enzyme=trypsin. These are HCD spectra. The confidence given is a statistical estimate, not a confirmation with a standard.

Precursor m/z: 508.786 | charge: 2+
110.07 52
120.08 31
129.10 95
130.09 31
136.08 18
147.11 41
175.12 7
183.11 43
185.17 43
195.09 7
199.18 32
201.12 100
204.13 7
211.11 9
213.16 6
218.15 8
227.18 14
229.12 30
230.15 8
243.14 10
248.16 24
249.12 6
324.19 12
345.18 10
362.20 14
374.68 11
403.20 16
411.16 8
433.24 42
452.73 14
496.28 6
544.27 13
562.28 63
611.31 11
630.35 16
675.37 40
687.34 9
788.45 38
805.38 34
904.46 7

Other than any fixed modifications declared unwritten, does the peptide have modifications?
No.

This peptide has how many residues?
Number of residues: 9.

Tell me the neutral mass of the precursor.
The expression (m/z − 1.00728) × 2 evaluates to 1015.557 Da.

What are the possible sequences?
EVLLEANTK
Estimated confidence: high
Lower-ranked matches: none close

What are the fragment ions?
147.11: y1, 248.16: y2, 362.20: y3, 433.24: y4, 562.28: y5, 675.37: y6, 788.45: y7, 229.12: b2, 129.10: y1-H2O, 130.09: y1-NH3, 230.15: y2-H2O, 345.18: y3-NH3, 544.27: y5-H2O, 211.11: b2-H2O, 324.19: b3-H2O, 201.12: a2, 185.17: VL-CO internal, 199.18: LL-CO internal, 213.16: VL internal, 227.18: LL internal, 243.14: LE internal

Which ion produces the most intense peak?
Peak m/z 201.12 -> a2: the first 2 residues (EV), charge 1+, minus CO.

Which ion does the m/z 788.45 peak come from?
The signal at m/z 788.45 is annotated y7: the last 7 residues (LLEANTK), charge 1+.

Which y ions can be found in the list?
y1, y2, y3, y4, y5, y6 and y7.

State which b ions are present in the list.
b2.